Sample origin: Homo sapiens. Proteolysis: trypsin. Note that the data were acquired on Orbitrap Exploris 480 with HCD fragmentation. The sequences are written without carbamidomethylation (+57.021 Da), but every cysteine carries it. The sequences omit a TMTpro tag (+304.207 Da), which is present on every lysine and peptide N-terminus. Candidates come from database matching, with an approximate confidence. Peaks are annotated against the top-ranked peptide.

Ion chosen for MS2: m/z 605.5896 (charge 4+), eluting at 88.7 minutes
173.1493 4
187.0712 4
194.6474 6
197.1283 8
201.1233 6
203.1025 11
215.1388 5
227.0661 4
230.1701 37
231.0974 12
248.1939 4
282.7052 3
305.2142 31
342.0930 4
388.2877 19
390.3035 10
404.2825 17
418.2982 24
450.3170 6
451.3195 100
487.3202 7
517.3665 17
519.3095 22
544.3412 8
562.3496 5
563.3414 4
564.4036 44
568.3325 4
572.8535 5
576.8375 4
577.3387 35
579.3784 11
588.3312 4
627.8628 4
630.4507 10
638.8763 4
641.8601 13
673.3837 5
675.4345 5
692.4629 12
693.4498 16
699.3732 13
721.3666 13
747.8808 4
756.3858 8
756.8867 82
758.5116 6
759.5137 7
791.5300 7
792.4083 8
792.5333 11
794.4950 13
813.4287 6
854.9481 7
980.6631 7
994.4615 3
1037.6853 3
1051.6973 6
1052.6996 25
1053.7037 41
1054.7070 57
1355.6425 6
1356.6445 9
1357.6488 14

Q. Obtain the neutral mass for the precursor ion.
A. Neutral mass = 4 × (m/z − 1.00728) = 2418.329 Da.

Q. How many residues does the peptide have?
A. Residues: 13.

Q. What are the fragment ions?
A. 197.13 [int IT-18]; 203.10 [int TE-28]; 215.14 [int IT]; 231.10 [int TE]; 282.71 [y2^2]; 305.21 [intact tag]; 404.28 [b1]; 451.32 [y1]; 519.31 [b2]; 544.34 [int KE-18]; 562.35 [int KE]; 564.40 [y2]; 568.33 [b5-18^2]; 577.34 [b5^2]; 588.33 [b3-18]; 641.86 [b6^2]; 675.43 [y3-18]; 693.45 [y3]; 699.37 [b7^2]; 721.37 [b4]; 747.88 [b8-18^2]; 756.89 [b8^2]; 792.41 [int DKED]; 794.50 [y4]; 813.43 [b9^2]; 854.95 [b10-18^2]

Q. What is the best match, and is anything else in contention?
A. VDSDKEDDITELK (prob. 99%)

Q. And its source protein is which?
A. Rap1 GTPase-GDP dissociation stimulator 1 (RAP1GDS1, P52306), residues 278 to 290.

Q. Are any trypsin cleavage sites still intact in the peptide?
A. Cleavage was missed after K5, for a total of 1.

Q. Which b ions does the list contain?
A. b1, b2, b4, b5, b6, b7, b8 and b9.